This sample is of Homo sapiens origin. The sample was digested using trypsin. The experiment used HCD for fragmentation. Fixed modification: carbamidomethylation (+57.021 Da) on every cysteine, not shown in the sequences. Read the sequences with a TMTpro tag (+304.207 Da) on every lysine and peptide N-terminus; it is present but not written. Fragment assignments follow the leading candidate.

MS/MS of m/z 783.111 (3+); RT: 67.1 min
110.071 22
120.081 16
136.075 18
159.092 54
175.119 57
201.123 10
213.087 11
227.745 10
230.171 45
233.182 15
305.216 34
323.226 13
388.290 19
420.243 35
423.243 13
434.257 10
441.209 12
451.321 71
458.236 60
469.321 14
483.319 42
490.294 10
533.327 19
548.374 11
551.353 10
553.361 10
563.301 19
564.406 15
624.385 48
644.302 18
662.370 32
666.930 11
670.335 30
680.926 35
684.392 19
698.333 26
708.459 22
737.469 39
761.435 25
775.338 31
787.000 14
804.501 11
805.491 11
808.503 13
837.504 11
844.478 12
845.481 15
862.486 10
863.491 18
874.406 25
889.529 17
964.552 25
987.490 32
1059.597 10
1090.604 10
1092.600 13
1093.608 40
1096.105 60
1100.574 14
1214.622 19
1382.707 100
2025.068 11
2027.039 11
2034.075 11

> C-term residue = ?
It is arginine (R).

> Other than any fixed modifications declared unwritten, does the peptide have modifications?
The answer is no.

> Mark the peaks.
175.12,y1+ +R
458.24,y4+ +GPE
644.30,y6+ +GE
775.34,y7+ +M
874.41,y8+ +V
987.49,y9+ +L
1100.57,y10+ +I
1214.62,y11+ +N
1382.71,y13+ +PA
964.55,y15++ +LK
420.24,b1+ +D
533.33,b2+ +L
483.32,b3++ +K
624.39,b6++ +PAN
680.93,b7++ +I
737.47,b8++ +L
787.00,b9++ +V
441.21,y4-NH3+
305.22,intact tag

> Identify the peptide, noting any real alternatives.
* DLKPANILVMGEGPER	0.90

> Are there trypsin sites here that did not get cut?
No.